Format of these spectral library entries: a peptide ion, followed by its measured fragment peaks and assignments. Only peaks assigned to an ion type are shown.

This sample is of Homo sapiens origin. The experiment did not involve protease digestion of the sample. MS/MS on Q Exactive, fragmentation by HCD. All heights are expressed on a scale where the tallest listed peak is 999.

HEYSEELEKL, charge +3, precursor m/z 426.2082
```text
[102.055,999] <imm. E>
[110.072,417] <imm. H>
[132.102,339] <y1>
[136.076,448] <imm. Y>
[239.114,83] <a2>
[249.096,73] <b2-H2O>
[251.665,57] <y4^2+>
[260.197,539] <y2>
[267.109,526] <b2>
[371.229,266] <y3-H2O>
[389.240,245] <y3>
[412.162,293] <b3-H2O>
[430.172,293] <b3>
[499.194,393] <b4-H2O>
[500.268,77] <int. ELEK>
[502.325,296] <y4>
[517.204,262] <b4>
[628.236,137] <b5-H2O>
[646.246,282] <b5>
[775.287,157] <b6>
```
Confidence: very strong, 99%